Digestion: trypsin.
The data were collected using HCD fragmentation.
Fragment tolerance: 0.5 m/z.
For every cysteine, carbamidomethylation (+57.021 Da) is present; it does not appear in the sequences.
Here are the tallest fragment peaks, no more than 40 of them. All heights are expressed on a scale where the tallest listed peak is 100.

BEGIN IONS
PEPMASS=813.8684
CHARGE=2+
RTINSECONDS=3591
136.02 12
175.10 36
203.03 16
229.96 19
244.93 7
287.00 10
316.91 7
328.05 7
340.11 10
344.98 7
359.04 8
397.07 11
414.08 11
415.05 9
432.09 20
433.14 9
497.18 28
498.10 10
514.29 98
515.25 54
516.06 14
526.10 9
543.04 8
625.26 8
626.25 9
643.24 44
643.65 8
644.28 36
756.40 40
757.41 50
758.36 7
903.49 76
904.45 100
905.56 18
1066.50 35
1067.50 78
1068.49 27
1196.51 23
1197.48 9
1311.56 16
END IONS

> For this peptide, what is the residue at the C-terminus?
Arginine, written R.

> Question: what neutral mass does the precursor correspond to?
M = (m/z − 1.00728) × 2 = 1625.722 Da.

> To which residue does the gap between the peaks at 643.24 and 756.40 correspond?
The interval measures 113.16 and matches leucine or isoleucine (L/I), residue mass 113.08.

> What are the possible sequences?
SDNDEYFIEPLER [0.99]

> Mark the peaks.
136.02 → Imm-Y
175.10 → y1
203.03 → b2
316.91 → b3
414.08 → b4-H2O
432.09 → b4
497.18 → y4-NH3
498.10 → y4-NH3 iso1
514.29 → y4
543.04 → b5-H2O
625.26 → y5-H2O
626.25 → y5-NH3
643.24 → y5
756.40 → y6
903.49 → y7
1066.50 → y8

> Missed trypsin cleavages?
It has none.

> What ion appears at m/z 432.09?
The ion b4 accounts for m/z 432.09: the first 4 residues (SDND), charge 1+.

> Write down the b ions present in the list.
b2, b3 and b4.